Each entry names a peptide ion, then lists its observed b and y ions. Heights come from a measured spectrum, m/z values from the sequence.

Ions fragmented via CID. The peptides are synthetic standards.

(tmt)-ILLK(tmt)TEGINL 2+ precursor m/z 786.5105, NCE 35
343.254 11 b1
456.338 9 b2
514.368 7 b5 2+
569.422 8 b3
578.889 44 b6 2+
607.400 37 b7 2+
615.387 2 y9 2+
646.341 1 y6
663.942 41 b8 2+
720.963 100 b9 2+
926.680 5 b4
1003.599 11 y7
1027.728 2 b5
1116.683 10 y8
1156.771 2 b6
1213.792 2 b7
1229.767 15 y9
1326.876 3 b8

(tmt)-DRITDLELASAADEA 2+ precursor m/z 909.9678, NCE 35
345.197 3 b1
501.298 1 b2
536.795 10 b7 2+
563.231 1 y6
593.337 8 b8 2+
614.382 2 b3
628.856 12 b9 2+
634.268 1 y7
672.372 10 b10 2+
707.891 9 b11 2+
715.430 1 b4
743.409 11 b12 2+
747.352 1 y8
800.923 100 b13 2+
830.457 23 b5
865.444 28 b14 2+
943.541 4 b6
989.479 2 y10
1072.584 11 b7
1185.668 8 b8
1256.705 11 b9
1343.737 3 b10
1414.774 3 b11
1474.738 3 y14
1485.811 2 b12
1600.838 1 b13

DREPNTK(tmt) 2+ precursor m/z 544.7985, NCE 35
272.135 3 b2
344.713 4 y4 2+
376.276 4 y1
401.178 6 b3
477.323 3 y2
487.285 100 y6 2+
498.231 1 b4
591.366 2 y3
688.419 19 y4
713.321 1 b6
817.462 6 y5

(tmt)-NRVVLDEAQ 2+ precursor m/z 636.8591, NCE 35
218.114 2 y2
349.729 4 b4 2+
406.271 6 b5 2+
462.183 2 y4
463.785 100 b6 2+
500.314 4 b2
528.306 53 b7 2+
563.825 47 b8 2+
575.267 2 y5
599.383 4 b3
698.451 6 b4
811.535 6 b5
926.562 8 b6
1055.605 8 b7
1126.642 13 b8

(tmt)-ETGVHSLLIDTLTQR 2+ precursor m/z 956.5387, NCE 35
359.213 16 b1
404.225 3 y3
460.260 7 b2
477.266 6 b7 2+
517.309 22 y4
533.808 8 b8 2+
536.822 1 y9 2+
580.338 1 y10 2+
590.350 2 b9 2+
616.350 33 b4
618.357 100 y5
647.864 6 b10 2+
648.867 4 y11 2+
698.401 1 y12 2+
726.912 3 y13 2+
733.384 20 y6
753.409 24 b5
754.930 13 b12 2+
777.436 6 y14 2+
805.454 2 b13 2+
840.441 16 b6
846.468 16 y7
869.483 4 b14 2+
959.552 3 y8
1066.609 19 b8
1072.636 13 y9
1159.668 28 y10
1179.693 15 b9
1294.720 68 b10
1296.727 41 y11
1395.768 4 b11
1452.817 7 y13
1508.852 3 b12
1553.865 16 y14
1737.958 7 b14

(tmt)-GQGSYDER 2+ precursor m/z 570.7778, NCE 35
175.119 6 y1
287.192 5 b1
304.162 62 y2
415.250 2 b2
472.272 1 b3
559.304 3 b4
722.367 3 b5
726.305 1 y6
837.394 100 b6
966.437 7 b7

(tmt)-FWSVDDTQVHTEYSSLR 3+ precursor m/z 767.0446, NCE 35
375.235 8 y3
377.239 16 b1
462.267 12 y4
496.743 24 y8 2+
546.278 20 y9 2+
563.318 12 b2
610.307 8 y10 2+
625.330 36 y5
650.350 16 b3
660.831 44 y11 2+
718.344 24 y12 2+
722.857 28 b10 2+
749.418 76 b4
754.373 40 y6
773.380 12 b11 2+
775.858 4 y13 2+
825.392 4 y14 2+
837.902 20 b12 2+
855.421 92 y7
864.445 88 b5
868.908 4 y15 2+
919.433 12 b13 2+
961.948 12 y16 2+
962.949 24 b14 2+
979.472 100 b6
992.480 84 y8
1006.465 8 b15 2+
1063.007 28 b16 2+
1080.520 12 b7
1091.548 20 y9
1208.578 28 b8
1219.607 4 y10
1307.647 40 b9

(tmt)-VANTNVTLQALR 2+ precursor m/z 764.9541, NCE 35
288.203 2 y2
329.239 38 b1
359.240 4 y3
400.276 25 b2
487.299 7 y4
514.319 22 b3
565.320 1 y10 2+
600.383 9 y5
615.366 12 b4
701.430 25 y6
729.409 32 b5
800.499 19 y7
828.478 40 b6
914.542 23 y8
929.525 28 b7
1015.589 26 y9
1042.609 18 b8
1129.632 39 y10
1170.668 18 b9
1200.670 100 y11
1241.705 16 b10
1354.789 17 b11

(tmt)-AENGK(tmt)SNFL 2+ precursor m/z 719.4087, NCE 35
301.207 16 b1
393.213 1 y3
430.250 23 b2
447.766 3 y6 2+
480.245 23 y4
504.787 2 y7 2+
523.306 18 b6 2+
544.293 13 b3
569.309 3 y8 2+
580.327 69 b7 2+
601.314 9 b4
653.861 100 b8 2+
837.503 4 y5
894.525 15 y6
958.572 2 b5
1008.568 29 y7
1045.604 3 b6
1137.610 17 y8
1159.647 1 b7

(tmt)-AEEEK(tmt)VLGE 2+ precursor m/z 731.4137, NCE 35
301.207 12 b1
387.750 1 y5 2+
417.234 1 y4
430.250 12 b2
523.300 47 b5 2+
559.292 52 b3
572.834 85 b6 2+
581.314 2 y8 2+
629.376 100 b7 2+
657.887 27 b8 2+
688.335 18 b4
774.492 13 y5
903.535 13 y6
1032.578 11 y7
1045.593 4 b5
1144.661 3 b6
1161.620 10 y8

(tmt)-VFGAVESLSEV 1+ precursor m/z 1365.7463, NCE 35
476.307 12 b2
533.328 21 b3
534.277 15 y5
604.366 45 b4
703.434 44 b5
832.477 61 b6
833.425 100 y8
890.447 3 y9
919.509 44 b7
1032.593 15 b8
1037.515 1 y10
1119.625 16 b9
1248.667 10 b10

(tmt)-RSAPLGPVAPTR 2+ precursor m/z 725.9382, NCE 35
276.167 1 y2
373.219 14 y3
386.271 31 b1
406.253 3 b6 2+
444.257 12 y4
454.779 22 b7 2+
473.303 9 b2
504.314 33 b8 2+
539.832 44 b9 2+
543.325 2 y5
544.340 16 b3
588.359 6 b10 2+
638.882 38 b11 2+
640.378 29 y6
641.393 9 b4
697.399 22 y7
754.477 13 b5
810.483 4 y8
811.499 15 b6
907.536 44 y9
908.552 20 b7
978.573 39 y10
1007.620 20 b8
1065.605 100 y11
1078.657 59 b9
1175.710 1 b10
1276.757 33 b11

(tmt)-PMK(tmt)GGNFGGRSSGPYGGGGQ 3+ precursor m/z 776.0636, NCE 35
261.119 2 y3
318.141 4 y4
375.162 9 y5
408.264 9 b3 2+
436.775 7 b4 2+
458.263 5 b2
465.286 5 b5 2+
522.307 25 b6 2+
538.226 9 y6
595.841 16 b7 2+
624.352 18 b8 2+
635.278 19 y7
642.292 28 y14 2+
652.863 16 b9 2+
692.300 12 y8
699.313 12 y15 2+
727.824 100 y16 2+
730.913 25 b10 2+
756.335 11 y17 2+
815.521 7 b3
817.945 16 b12 2+
846.456 18 b13 2+
866.364 11 y10
872.543 4 b4
894.983 7 b14 2+
929.564 4 b5
934.964 19 y18 2+
976.514 54 b15 2+
1000.484 12 y19 2+
1005.025 39 b16 2+
1022.465 11 y11
1033.536 32 b17 2+
1043.607 7 b6
1062.047 23 b18 2+
1079.486 9 y12
1090.557 86 b19 2+
1136.508 14 y13
1190.676 2 b7
1283.576 5 y14
1304.719 2 b9
1397.619 2 y15
1511.662 7 y17

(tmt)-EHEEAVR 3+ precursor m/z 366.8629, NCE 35
173.116 5 y3 2+
175.119 55 y1
237.637 1 y4 2+
248.639 100 b2 2+
274.187 22 y2
302.158 6 y5 2+
313.161 81 b3 2+
345.224 86 y3
359.213 42 b1
377.682 47 b4 2+
413.201 27 b5 2+
462.735 22 b6 2+
474.267 78 y4
496.272 100 b2
603.310 45 y5
625.314 4 b3